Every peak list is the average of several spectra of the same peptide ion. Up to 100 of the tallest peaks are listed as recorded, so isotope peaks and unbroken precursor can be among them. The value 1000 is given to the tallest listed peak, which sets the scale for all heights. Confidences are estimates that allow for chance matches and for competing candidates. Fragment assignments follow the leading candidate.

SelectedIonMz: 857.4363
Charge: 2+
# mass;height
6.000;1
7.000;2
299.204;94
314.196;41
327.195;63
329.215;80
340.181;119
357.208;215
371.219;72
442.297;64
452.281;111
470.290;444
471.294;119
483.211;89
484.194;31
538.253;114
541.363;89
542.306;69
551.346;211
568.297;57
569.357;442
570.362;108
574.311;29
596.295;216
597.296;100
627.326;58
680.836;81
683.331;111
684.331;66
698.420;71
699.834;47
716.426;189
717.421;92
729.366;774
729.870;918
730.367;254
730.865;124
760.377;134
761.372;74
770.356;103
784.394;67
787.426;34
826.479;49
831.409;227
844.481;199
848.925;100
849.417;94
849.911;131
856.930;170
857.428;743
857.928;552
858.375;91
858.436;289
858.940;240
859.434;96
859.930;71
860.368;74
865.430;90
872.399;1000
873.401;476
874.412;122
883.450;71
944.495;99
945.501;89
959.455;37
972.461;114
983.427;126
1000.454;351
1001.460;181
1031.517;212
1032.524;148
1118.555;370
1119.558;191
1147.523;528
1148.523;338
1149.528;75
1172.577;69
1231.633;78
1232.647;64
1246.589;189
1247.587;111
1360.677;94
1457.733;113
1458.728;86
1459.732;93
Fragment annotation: 574.311: y5, 760.377: y7 +DA, 831.409: y8 +A, 944.495: y9 +L, 1031.517: y10 +S, 1118.555: y11 +S, 1231.633: y12 +L, 1360.677: y13 +E, 680.836: y13++, 1457.733: y14 +P, 729.366: y14++, 483.211: b5, 596.295: b6 +L, 683.331: b7 +S, 770.356: b8 +S, 883.450: b9 +L, 627.326: y6-H2O, 784.394: y15-H2O++, 865.430: b9-H2O, 568.297: a6, 848.925: precursor-NH3++, 857.428: precursor++, 340.181: int(PEL), 597.296: b6 M+1, 684.331: b7 M+1, 729.870: y14++ M+1, 730.367: y14++ M+2, 730.865: y14++ M+3, 761.372: y7 M+1, 849.417: precursor-NH3++ M+1, 849.911: precursor-NH3++ M+2, 857.928: precursor++ M+1, 858.436: precursor++ M+2, 858.940: precursor++ M+3, 945.501: y9 M+1, 1032.524: y10 M+1, 1119.558: y11 M+1, 1232.647: y12 M+1, 1458.728: y14 M+1, 1459.732: y14 M+2
Peptide candidates:
  AGQPELSSLADAENLAK (secure)
Mods: none
Theoretical neutral mass: 1712.8581 Da
Share of listed intensity explained: 51%
Bonds covered: 9 of 16
Residues whose order the peaks leave open: A1-Q3, D11-A12, E13-K17

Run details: The sample was prepared from Zea mays. Frag. method: CID.